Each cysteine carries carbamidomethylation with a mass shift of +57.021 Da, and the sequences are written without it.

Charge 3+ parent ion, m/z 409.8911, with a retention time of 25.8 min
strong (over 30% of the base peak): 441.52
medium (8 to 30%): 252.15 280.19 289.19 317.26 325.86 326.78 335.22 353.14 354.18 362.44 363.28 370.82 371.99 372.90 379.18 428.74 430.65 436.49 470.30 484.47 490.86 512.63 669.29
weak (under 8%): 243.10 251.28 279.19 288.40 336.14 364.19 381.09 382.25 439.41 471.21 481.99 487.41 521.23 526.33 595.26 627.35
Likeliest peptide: LFMEGFRSLK (prob. 70%); TKEELTEHIK (prob. 15%)
More than one peptide fits the precursor and some of the fragments.
Matched peaks (first sequence): 325.86 -> y5++, 484.47 -> y8++, 521.23 -> b4, 363.28 -> b6++, 441.52 -> b7++

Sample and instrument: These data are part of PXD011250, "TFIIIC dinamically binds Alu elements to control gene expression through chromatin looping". The sample was sourced from Homo sapiens. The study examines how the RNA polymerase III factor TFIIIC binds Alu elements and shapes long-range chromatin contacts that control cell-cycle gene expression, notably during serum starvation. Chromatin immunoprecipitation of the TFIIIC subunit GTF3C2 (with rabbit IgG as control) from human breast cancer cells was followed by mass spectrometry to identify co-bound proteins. The sample: extract: chromatin immunoprecipitation, on-bead tryptic digest. The peptides result from digestion with trypsin. For these measurements the instrument was LTQ Orbitrap Velos and fragmentation was done by CID. The fragment scans are low resolution (about ±0.5 m/z).